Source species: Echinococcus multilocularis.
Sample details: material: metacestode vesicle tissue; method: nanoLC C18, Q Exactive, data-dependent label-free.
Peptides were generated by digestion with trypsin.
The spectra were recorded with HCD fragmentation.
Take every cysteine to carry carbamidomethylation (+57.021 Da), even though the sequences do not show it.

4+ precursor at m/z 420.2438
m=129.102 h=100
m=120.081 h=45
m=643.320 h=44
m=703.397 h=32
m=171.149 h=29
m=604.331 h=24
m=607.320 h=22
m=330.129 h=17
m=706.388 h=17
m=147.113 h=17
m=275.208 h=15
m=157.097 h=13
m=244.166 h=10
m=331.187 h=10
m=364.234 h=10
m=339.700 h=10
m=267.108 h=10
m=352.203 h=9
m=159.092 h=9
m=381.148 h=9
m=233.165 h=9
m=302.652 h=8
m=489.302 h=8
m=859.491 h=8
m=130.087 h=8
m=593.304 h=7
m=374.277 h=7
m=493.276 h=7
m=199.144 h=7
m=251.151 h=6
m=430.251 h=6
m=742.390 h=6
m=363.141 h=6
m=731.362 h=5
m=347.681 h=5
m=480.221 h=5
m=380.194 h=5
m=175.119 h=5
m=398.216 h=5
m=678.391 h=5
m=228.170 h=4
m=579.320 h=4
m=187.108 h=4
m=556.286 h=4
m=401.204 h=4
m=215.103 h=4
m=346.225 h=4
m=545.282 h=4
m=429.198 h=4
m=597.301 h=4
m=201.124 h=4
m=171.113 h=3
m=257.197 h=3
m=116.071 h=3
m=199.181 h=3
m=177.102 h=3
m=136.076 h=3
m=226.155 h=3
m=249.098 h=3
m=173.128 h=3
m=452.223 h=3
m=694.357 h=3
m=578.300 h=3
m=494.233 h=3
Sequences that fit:
1. LIHENVLGVVDDVKK [99%]
Precursor mass error: -0.0 ppm | Matched intensity: 51% | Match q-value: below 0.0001 | Taxon: Echinococcus multilocularis | Neutral mass: 1676.946 Da
Annotated peaks: 129.102 -> y1-18; 130.087 -> y1-17; 147.113 -> y1; 199.181 -> a2; 257.197 -> y2-18; 275.208 -> y2; 330.129 -> int VDD; 346.225 -> b3-18; 352.203 -> y6^2; 364.234 -> b3; 374.277 -> y3; 380.194 -> int IHE; 429.198 -> int VVDD; 430.251 -> y8^2; 480.221 -> int HENV; 489.302 -> y4; 493.276 -> b4; 494.233 -> int IHEN; 604.331 -> y5; 607.320 -> b5; 678.391 -> a6; 703.397 -> y6; 706.388 -> b6; 859.491 -> y8